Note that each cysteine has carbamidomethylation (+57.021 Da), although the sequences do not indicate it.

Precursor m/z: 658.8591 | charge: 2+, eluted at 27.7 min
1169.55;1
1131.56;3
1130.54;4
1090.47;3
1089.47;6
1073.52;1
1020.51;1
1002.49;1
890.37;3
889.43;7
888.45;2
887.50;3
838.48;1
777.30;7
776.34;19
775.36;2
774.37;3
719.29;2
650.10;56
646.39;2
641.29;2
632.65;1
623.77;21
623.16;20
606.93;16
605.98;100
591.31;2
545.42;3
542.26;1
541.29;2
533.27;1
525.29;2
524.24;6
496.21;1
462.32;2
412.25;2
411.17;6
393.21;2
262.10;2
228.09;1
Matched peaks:
- 262.10: y2 +DK
- 591.31: y5 +ESI
- 776.34: y7 +GQ
- 889.43: y8 +L
- 1089.47: y10 +SL
- 545.42: y10 2+
- 228.09: b2 +QV
- 541.29: b5 +SLL
- 411.17: b4-NH3
- 524.24: b5-NH3
- 650.10: precursor-H2O 2+
- 412.25: b4-NH3 13C
- 525.29: b5-NH3 13C
- 777.30: y7 13C
- 890.37: y8 13C
- 1090.47: y10 13C
What it could be: {"QVSLLGQESIDK": 0.99}
PTMs: none
Formula: C56H97N15O21
Calculated mass: 1315.6983 Da
Backbone bonds with an ion: 5 of 11
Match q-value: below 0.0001

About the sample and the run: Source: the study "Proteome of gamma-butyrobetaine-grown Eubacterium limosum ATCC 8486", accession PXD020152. The sample was taken from Eubacterium limosum. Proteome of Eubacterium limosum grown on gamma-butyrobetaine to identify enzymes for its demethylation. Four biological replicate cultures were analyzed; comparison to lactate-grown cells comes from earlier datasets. Experimental condition: strain: ATCC 8486; genome: CP019962.1; material: cells; treatment: gamma-butyrobetaine as growth substrate; dose: 50 mM; medium: defined anaerobic low salt medium. Peptides were produced with trypsin as the protease. MS instrument: Orbitrap Fusion. Fragment m/z values are accurate only to about 0.5.